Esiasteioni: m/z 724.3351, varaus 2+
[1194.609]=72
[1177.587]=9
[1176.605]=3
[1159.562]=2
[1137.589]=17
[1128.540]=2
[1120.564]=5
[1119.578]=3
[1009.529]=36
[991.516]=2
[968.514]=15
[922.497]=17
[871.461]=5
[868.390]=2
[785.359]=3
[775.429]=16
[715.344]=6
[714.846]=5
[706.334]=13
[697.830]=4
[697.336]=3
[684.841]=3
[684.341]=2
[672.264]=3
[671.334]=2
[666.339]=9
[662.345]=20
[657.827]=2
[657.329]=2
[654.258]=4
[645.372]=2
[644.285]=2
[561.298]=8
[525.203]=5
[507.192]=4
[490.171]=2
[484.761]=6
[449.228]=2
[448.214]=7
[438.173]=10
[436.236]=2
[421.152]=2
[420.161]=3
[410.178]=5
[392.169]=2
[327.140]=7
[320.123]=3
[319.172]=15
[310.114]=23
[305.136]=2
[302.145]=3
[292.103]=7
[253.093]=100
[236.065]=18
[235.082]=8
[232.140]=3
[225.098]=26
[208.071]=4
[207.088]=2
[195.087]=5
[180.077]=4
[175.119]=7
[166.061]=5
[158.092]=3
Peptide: DGFC(+57.02)PPEAQASIR
Reliability: fairly confident
Molecular formula: C61H94N18O21S
Theoretical neutral mass: 1446.6562 Da
Intensity explained: 8%
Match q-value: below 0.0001
Protein match: Dienelactone hydrolase (Carboxymethylenebutenolidase) (Rmet_3321, Q1LI33)
Position in protein: 169-181
Taxon: Cupriavidus metallidurans
Precursor neutral mass: 1446.656 Da
Order not fixed by the main ion series: D1-F3, P6-E7, A8-I12
Ions assigned: 158.092 y1-17, 175.119 y1, 320.123 b3, 436.236 y8^2, 484.761 y9^2, 645.372 y6, 871.461 y8, 968.514 y9, 1128.540 y10
Apparently also in the isolation window: DHGQSFLTLESGR (2+), giving 232.140 y2, 253.093 b2, 310.114 b3, 319.172 y3, 438.173 b4, 448.214 y4, 525.203 b5, 561.298 y5, 662.345 y6, 775.429 y7, 785.359 b7, 922.497 y8, 1009.529 y9, 1137.589 y10, 1194.609 y11

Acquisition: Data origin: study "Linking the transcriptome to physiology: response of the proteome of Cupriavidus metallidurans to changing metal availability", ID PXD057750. Origin (species): Cupriavidus metallidurans CH34. Proteolytic enzyme: trypsin. Recorded with HCD fragmentation (instrument: Orbitrap Exploris 480).